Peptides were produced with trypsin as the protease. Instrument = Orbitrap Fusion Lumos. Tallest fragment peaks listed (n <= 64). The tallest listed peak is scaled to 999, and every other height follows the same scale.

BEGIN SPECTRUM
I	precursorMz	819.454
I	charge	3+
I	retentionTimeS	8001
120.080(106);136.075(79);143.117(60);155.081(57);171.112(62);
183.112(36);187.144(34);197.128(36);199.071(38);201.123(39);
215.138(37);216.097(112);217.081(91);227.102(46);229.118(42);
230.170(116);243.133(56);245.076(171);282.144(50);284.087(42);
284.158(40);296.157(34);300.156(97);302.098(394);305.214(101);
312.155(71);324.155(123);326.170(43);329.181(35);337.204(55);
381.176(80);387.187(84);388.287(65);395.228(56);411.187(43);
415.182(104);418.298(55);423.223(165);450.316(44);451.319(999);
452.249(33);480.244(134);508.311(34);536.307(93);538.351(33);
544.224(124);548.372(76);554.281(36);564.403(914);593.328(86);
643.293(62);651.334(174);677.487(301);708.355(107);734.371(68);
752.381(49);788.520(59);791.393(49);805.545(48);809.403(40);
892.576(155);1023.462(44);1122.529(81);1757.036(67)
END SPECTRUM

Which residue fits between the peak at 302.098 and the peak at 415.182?
They sit 113.084 apart, and that matches leucine or isoleucine (L/I) (residue mass 113.084).

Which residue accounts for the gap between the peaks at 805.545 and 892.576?
Subtraction gives 87.031, which matches the residue mass of serine (S) (87.032).

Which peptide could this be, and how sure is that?
1. DEGLEVGPPEVLDTLSQLLK[TMTpro] [0.99]

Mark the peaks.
[(143.117, "int(GL-CO)"), (155.081, "int(GP)"), (171.112, "int(GL)"), (183.112, "int(LS-H2O)"), (187.144, "int(TL-CO)"), (197.128, "int(TL-H2O)"), (201.123, "int(LS)"), (215.138, "int(TL)"), (216.097, "int(SQ)"), (217.081, "a2"), (227.102, "int(PE)"), (229.118, "int(EV)"), (243.133, "int(LE)"), (245.076, "b2"), (282.144, "int(EGL-H2O)"), (284.087, "b3-H2O"), (300.156, "int(EGL)"), (302.098, "b3"), (305.214, "intact tag"), (324.155, "int(PPE)"), (326.170, "int(PEV)"), (329.181, "int(LSQ)"), (381.176, "int(GPPE)"), (387.187, "a4"), (415.182, "b4"), (423.223, "int(PPEV)"), (451.319, "y1"), (536.307, "int(PPEVL)"), (544.224, "b5"), (554.281, "int(PEVLD)"), (564.403, "y2"), (643.293, "b6"), (651.334, "int(PPEVLD)"), (677.487, "y3"), (788.520, "y4-NH3"), (805.545, "y4"), (892.576, "y5"), (1023.462, "b10"), (1122.529, "b11"), (1757.036, "y13")]

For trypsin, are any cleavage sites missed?
None present.

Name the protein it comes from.
Unconventional myosin-IXb (Myo9b, Q9QY06), residues 424 to 443.